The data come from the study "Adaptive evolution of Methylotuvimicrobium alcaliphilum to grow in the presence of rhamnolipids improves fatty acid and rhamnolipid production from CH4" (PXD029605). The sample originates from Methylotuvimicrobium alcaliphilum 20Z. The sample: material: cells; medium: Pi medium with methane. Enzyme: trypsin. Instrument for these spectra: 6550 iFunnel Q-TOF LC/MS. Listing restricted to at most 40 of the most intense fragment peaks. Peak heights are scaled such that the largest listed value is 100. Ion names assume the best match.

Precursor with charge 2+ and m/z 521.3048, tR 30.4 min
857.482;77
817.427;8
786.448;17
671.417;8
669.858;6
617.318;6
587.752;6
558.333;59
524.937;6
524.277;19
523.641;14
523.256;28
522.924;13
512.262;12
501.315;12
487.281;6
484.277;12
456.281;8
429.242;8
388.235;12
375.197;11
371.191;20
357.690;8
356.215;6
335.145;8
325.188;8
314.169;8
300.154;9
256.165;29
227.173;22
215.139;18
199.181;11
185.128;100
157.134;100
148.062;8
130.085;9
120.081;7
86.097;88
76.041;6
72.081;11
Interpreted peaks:
* 72.081 = imm V
* 86.097 = imm L/I
* 157.134 = a2+
* 185.128 = b2+
* 256.165 = b3+
* 300.154 = internal IAD
* 371.191 = b4+
* 429.242 = y8++
* 456.281 = a5+
* 484.277 = b5+
* 501.315 = y4+
* 558.333 = y5+
* 671.417 = y6+
* 786.448 = y7+
* 857.482 = y8+
Putative IDs:
1. AIADLGLNVR (0.99)
Precursor mass error: -2.7 ppm
Share of listed intensity explained: 68%
Cleavages seen: 5 of 9
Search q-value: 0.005
Protein match: 3-hexulose-6-phosphate synthase (hps1, G4T0K5)
Protein positions: 155-164
Protein's organism: Methylotuvimicrobium alcaliphilum
Stretches of unproven order: A1-I2, L7-R10